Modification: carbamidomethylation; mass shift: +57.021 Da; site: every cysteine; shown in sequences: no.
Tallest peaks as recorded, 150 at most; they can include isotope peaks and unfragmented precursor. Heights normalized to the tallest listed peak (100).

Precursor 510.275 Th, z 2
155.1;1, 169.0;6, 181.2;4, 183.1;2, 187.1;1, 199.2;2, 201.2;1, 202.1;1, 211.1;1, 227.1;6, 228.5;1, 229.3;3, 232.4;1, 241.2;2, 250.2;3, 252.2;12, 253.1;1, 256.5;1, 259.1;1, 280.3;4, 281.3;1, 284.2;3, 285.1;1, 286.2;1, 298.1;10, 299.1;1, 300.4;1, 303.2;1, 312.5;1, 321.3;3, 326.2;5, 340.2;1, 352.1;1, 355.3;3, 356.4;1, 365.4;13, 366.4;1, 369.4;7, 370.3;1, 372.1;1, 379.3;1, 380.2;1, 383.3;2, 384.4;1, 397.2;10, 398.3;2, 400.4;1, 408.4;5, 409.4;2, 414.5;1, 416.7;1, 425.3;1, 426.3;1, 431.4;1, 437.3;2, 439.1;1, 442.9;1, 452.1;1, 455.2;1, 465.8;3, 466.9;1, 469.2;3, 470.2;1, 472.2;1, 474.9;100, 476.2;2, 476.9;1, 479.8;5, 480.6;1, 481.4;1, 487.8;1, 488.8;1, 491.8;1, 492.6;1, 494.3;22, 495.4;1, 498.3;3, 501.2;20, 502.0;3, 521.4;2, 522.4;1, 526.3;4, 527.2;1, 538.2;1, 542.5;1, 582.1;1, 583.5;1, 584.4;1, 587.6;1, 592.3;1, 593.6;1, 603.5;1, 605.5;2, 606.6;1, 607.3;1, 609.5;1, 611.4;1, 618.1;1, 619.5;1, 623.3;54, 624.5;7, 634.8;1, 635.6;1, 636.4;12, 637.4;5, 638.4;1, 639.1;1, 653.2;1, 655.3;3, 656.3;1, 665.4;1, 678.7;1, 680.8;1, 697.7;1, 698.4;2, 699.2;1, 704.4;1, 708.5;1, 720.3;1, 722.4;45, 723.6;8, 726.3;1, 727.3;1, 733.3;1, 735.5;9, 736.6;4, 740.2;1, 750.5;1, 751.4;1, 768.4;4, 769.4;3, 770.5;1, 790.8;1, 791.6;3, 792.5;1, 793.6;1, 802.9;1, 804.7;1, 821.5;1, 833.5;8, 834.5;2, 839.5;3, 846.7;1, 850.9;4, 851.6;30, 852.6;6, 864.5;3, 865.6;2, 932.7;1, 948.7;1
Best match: GEPELPIHK 85%
PTMs: none; Monoisotopic mass: 1018.5447 Da; Bond coverage: 3 of 8; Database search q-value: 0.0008; Organism: Mus musculus; Observed mass: 1018.535 Da; Order not shown by the fragments: G1-E2, P3-L5, I7-K9
Matched peaks: 623.3 b6; 494.3 y4; 501.2 parent-H2O^2+; 397.2 y3; 833.5 y7; 624.5 b6 M+1; 169.0 b2-H2O; 526.3 b5; 834.5 y7 M+1; 398.3 y3 M+1; 495.4 y4 M+1; 527.2 b5 M+1

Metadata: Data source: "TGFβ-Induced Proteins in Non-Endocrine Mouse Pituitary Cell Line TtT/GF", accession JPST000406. The sample derives from Mus musculus. Recorded for this sample: strain: TtT/GF; material: cultured cells; silac mix: vehicle (light) and TGFβ (heavy); fraction: fraction 3. The sample was digested using trypsin. Measured on LTQ Orbitrap. Fragment tolerance: 0.5 m/z.